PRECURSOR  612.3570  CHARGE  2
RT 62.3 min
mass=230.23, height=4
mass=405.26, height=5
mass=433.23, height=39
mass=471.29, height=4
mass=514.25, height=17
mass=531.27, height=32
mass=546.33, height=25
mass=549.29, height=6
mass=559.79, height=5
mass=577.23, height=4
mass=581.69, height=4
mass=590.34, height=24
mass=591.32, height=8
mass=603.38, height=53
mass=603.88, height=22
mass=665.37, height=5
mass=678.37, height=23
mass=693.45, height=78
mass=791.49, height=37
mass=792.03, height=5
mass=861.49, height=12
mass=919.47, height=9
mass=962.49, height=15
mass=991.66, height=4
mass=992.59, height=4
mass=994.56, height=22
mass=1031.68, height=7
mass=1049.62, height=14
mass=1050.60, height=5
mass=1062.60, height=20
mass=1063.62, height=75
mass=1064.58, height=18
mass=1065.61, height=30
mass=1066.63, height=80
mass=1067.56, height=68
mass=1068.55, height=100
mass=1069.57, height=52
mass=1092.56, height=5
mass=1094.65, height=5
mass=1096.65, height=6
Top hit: [TMTpro]-QLFPATSR 0.99
Modified residues: a TMTpro tag on the N-terminus
Precursor mass error: -0.0 ppm
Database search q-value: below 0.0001
Measured neutral mass: 1222.699 Da
Order not shown by the fragments: P4-A5
Peak labels: 405.26: a1, 433.23: b1, 514.25: y5-NH3, 531.27: y5, 546.33: b2, 603.38: p-H2O^2, 665.37: a3, 678.37: y6, 693.45: b3, 791.49: y7, 861.49: b5, 962.49: b6, 1031.68: b7-H2O, 1049.62: b7, 1050.60: b7 M+1

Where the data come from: Material from Streptomyces formicae was analysed. Experimental condition: material: whole-cell biomass; medium: SFM agar; time: 5 days growth. The sample was digested using trypsin. Setup: Orbitrap Eclipse, CID. MS2 resolution: low (0.5 m/z tolerance).